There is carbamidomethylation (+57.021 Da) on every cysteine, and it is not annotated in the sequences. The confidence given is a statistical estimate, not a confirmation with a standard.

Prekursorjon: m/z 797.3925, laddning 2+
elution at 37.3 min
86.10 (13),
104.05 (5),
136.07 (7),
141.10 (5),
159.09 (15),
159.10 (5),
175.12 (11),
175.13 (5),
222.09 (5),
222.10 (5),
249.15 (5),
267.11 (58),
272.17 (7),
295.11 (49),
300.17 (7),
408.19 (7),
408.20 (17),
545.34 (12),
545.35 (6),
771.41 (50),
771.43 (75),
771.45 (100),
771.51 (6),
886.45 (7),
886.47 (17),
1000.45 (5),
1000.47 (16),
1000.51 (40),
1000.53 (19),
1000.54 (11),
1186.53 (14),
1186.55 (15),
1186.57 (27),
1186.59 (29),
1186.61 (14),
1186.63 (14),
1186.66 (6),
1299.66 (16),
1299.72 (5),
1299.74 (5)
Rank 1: MYLWNDPEATVVR
Assignment confidence: 0.99
Modified residues: none
Chemical formula: C72H108N18O21S
Monoisotopic mass: 1592.7657 Da
Precursor error: +3.0 ppm
Cleavages seen: 7 of 12
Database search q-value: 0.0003
Measured neutral mass: 1592.770 Da
Peak identities:
ion	m/z
L/I immonium	86.10
M immonium	104.05
W immonium	159.09
y1+	175.12
a2+	267.11
b2+	295.11
internal LW	300.17
b3+	408.20
y5+	545.34
y7+	771.43
y8+	886.47
y9+	1000.51
y10+	1186.59
y11+	1299.66

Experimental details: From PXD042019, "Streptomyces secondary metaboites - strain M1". The sample was prepared from Streptomyces globisporus. Mycelium sonicated in ammonium bicarbonate, TCA/acetone precipitation, reduction, alkylation, trypsin/Lys-C digestion; microflow C18 LC (90 min gradient) on TripleTOF 5600, positive ESI, data-dependent acquisition. Sample details: strain: M1 (rhizosphere isolate); material: mycelium (intracellular proteins); time: 3 days; extract: tryptic/Lys-C peptides of TCA-precipitated protein. Digestion protease: trypsin. Data acquired on TripleTOF 5600.